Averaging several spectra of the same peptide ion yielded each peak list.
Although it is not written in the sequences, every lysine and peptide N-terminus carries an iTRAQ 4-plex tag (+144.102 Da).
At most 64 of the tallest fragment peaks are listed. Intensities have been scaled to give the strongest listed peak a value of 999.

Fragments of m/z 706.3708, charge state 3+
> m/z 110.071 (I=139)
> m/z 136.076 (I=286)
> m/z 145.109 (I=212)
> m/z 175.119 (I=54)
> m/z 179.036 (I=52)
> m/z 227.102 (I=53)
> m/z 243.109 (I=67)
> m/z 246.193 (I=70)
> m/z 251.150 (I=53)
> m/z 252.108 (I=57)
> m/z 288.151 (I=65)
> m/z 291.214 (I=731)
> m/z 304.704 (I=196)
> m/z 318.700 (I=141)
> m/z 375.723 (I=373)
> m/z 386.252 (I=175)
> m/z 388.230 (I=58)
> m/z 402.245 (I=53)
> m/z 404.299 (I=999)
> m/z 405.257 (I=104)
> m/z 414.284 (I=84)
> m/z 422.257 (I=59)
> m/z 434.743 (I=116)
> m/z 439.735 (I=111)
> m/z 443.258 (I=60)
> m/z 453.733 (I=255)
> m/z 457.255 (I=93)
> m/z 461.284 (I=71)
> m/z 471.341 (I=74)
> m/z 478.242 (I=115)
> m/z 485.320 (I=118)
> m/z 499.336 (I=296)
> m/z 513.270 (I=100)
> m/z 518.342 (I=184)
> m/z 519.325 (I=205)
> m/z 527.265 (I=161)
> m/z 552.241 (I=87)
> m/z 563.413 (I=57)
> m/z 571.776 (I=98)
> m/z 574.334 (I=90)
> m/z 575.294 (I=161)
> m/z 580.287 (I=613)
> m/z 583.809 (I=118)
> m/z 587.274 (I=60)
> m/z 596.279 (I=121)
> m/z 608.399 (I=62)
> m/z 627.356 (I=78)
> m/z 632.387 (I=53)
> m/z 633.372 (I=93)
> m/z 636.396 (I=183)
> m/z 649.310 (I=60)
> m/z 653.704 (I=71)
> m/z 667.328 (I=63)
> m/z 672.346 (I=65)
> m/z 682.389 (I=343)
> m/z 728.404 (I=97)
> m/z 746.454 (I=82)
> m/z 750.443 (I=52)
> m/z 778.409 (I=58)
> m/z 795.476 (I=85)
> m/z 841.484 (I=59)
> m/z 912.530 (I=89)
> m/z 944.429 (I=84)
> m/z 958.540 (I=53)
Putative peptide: IQLHNYMDYLYDIK, 99%
Modified residues: only the fixed ones
Elemental formula: C93[13C]6H149N21[15N]2O26S
Order not shown by the fragments: I1-Q2, M7-D8
Annotated peaks:
mz,ion
110.071,immonium H
136.076,immonium Y
145.109,intact tag
251.150,int LH
252.108,int HN
291.214,y1
318.700,b4^2+
375.723,b5^2+
386.252,b2
404.299,y2
457.255,b6^2+
471.341,a3
499.336,b3
519.325,y3
571.776,b8-NH3^2+
580.287,b8^2+
608.399,a4
636.396,b4
682.389,y4
750.443,b5
795.476,y5
958.540,y6

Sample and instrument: Sample from Plasmodium falciparum. Fragmentation technique: HCD.